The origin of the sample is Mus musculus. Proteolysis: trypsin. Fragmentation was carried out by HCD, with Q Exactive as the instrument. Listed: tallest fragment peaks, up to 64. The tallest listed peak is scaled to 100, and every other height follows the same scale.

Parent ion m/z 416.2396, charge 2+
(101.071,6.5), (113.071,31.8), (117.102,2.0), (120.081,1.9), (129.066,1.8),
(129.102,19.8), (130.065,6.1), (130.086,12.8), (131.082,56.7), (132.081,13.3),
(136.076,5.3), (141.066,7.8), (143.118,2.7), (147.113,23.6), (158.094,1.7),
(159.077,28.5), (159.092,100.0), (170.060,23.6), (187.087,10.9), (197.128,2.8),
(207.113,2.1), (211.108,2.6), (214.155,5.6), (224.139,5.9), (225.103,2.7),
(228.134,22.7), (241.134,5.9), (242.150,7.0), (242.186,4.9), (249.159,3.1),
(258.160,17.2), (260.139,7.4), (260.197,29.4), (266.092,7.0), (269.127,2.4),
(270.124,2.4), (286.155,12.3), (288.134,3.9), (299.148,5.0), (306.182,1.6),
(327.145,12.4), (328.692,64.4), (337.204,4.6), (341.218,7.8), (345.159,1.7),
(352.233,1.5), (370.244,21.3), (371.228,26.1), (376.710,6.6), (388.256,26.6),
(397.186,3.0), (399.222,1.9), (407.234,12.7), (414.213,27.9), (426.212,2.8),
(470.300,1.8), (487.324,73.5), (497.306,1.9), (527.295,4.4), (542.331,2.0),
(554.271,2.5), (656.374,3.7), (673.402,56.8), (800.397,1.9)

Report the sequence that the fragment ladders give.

The neutral mass of the precursor (m/z 416.2396, 2+) is 830.465 Da.

y fragments, read from the C-terminus, starting with one water and one proton (19.018):
y1 147.113: +128.095 = K
y2 260.197: +113.084 = L/I
y3 388.256: +128.059 = Q
y4 487.324: +99.068 = V
y5 673.402: +186.078 = W
Delta mass, final y ion to intact peptide (MH+): 158.07 = perhaps A + S, or G + T (order unknown)

b ladder, read from the N-terminal end, beginning with a proton (1.007):
b2 159.077: +158.070 = perhaps A + S, or G + T (order unknown)
b3 345.159: +186.082 = W

These steps get as far as <158.070>WVQLK, leaving the gaps open. Any L could be I.

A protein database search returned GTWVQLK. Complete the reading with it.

GT weighs 158.069, for the gap of 158.070.
The whole peptide comes to 830.465 Da, against 830.465 measured.

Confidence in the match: very high
Annotation: 101.07 immonium Q, 129.10 y1-H2O, 130.09 y1-NH3, 131.08 a2, 141.07 b2-H2O, 147.11 y1, 159.08 b2, 159.09 immonium W, 214.16 internal QL-CO, 228.13 internal VQ, 242.15 internal QL, 242.19 y2-H2O, 258.16 internal WV-CO, 260.14 internal TW-CO, 260.20 y2, 270.12 internal TW-H2O, 286.16 internal WV, 288.13 internal TW, 327.15 b3-H2O, 328.69 y5-NH3++, 337.20 y5++, 341.22 internal VQL, 345.16 b3, 370.24 y3-H2O, 371.23 y3-NH3, 388.26 y3, 407.23 prec-H2O++, 414.21 internal WVQ, 426.21 b4-H2O, 470.30 y4-NH3, 487.32 y4, 527.30 internal WVQL, 554.27 b5-H2O, 656.37 y5-NH3, 673.40 y5